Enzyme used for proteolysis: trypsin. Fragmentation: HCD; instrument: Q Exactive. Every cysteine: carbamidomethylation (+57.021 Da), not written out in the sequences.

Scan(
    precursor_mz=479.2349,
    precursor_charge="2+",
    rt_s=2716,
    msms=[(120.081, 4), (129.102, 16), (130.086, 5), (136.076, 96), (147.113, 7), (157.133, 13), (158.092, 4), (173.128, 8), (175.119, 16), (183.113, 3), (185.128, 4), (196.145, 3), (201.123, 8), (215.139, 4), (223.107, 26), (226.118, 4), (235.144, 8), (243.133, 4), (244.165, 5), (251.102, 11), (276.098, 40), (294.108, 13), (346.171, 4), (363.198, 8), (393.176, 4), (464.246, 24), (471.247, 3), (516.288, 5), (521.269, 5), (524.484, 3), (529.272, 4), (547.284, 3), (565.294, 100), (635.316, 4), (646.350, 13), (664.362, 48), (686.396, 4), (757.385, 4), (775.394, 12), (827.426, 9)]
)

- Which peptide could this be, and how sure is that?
  [+43.0058]-SYVTTSTR [high, 90%]

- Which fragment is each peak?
  175.119 [y1], 363.198 [y3], 464.246 [y4], 565.294 [y5], 664.362 [y6], 827.426 [y7], 294.108 [b2], 393.176 [b3], 158.092 [y1-NH3], 346.171 [y3-NH3], 547.284 [y5-H2O], 646.350 [y6-H2O], 276.098 [b2-H2O], 173.128 [internal-VT-CO], 183.113 [internal-VT-H2O], 201.123 [internal-VT], 136.076 [imm(Y)]